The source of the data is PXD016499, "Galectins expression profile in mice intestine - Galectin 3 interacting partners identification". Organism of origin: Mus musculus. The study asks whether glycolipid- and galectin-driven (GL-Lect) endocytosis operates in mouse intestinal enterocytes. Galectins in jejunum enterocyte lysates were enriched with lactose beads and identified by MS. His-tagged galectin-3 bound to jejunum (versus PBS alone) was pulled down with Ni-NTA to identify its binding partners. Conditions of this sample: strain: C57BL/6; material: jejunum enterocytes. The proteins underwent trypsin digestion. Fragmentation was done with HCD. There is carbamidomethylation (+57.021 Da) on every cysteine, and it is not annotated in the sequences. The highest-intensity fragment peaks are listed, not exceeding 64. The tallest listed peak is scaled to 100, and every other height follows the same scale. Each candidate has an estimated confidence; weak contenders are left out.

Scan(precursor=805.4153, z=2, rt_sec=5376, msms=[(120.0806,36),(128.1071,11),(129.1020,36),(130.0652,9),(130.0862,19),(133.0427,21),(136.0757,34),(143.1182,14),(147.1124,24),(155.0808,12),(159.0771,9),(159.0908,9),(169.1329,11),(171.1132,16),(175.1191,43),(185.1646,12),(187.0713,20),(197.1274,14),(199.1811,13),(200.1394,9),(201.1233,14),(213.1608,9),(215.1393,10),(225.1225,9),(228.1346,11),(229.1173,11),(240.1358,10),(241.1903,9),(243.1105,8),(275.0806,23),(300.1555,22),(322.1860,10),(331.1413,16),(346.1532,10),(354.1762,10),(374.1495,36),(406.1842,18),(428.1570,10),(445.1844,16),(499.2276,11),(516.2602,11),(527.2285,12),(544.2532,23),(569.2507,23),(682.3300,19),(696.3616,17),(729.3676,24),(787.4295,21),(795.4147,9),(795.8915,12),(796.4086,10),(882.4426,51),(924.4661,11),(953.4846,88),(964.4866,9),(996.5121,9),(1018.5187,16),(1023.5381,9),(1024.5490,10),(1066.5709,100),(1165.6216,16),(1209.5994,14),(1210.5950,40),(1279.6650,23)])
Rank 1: AVCNVIASLLYACR
Certainty: 99%
Modified residues: only the fixed ones
Molecular formula: C69H116N20O20S2
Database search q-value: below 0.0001
Residues whose order the peaks leave open: A1-V2, A12-C13
What each peak is: 1066.5709 y9, 953.4846 y8, 882.4426 y7, 175.1191 y1, 374.1495 int(VCN), 136.0757 imm. Y, 569.2507 y4, 1279.6650 y11, 544.2532 b5, 275.0806 int(CN), 133.0427 imm. C(cam), 682.3300 y5, 406.1842 y3, 1165.6216 y10, 445.1844 b4, 171.1132 b2, 331.1413 b3, 201.1233 int(SL), 143.1182 a2, 527.2285 b5-NH3, 185.1646 int(VI-CO), 516.2602 a5, 428.1570 b4-NH3, 796.4086 parent-H2O^2+, 1024.5490 b10-NH3, 159.0771 int(AS), 213.1608 int(VI), 795.4147 y6